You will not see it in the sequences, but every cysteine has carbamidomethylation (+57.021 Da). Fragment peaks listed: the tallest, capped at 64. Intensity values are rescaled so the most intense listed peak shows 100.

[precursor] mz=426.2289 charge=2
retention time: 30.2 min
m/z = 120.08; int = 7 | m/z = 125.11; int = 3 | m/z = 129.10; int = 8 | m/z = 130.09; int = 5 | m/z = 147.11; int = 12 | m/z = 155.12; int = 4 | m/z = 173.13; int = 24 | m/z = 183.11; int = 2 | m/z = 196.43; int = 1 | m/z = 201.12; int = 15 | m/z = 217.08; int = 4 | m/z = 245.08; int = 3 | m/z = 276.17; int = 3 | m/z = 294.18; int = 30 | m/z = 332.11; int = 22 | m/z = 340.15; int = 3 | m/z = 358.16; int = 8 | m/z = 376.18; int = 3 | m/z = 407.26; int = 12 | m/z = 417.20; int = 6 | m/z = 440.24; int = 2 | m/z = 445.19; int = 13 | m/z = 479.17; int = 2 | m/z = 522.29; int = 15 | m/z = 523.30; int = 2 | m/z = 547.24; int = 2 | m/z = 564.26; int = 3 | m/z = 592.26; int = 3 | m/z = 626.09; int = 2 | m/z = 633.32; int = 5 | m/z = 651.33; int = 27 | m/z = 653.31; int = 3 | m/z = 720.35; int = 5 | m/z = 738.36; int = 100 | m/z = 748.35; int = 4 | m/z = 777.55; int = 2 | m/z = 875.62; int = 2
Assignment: LSEDLFK
Est. probability: 99%
Other possibilities: none
Modifications: none | Calculated mass: 850.4436 Da | Precursor mass error: -0.5 ppm | Share of listed intensity explained: 91% | Protein: RNA polymerase-associated protein RTF1 homolog (RTF1, Q92541) | Protein's organism: Homo sapiens | Residues whose order the peaks leave open: none
Annotation: 147.11 (y(1)) | 294.18 (y(2)) | 407.26 (y(3)) | 522.29 (y(4)) | 651.33 (y(5)) | 738.36 (y(6)) | 201.12 (b(2)) | 445.19 (b(4)) | 129.10 (y(1)-H2O) | 130.09 (y(1)-NH3) | 276.17 (y(2)-H2O) | 633.32 (y(5)-H2O) | 720.35 (y(6)-H2O) | 183.11 (b(2)-H2O) | 173.13 (a(2)) | 417.20 (a(4)) | 217.08 (SE internal) | 245.08 (ED internal) | 332.11 (SED internal) | 340.15 (EDL-H2O internal) | 358.16 (EDL internal) | 376.18 (DLF internal) | 120.08 (imm(F))

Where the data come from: Cleavage enzyme: trypsin. Instrument: Orbitrap Exploris 480; fragmentation: HCD.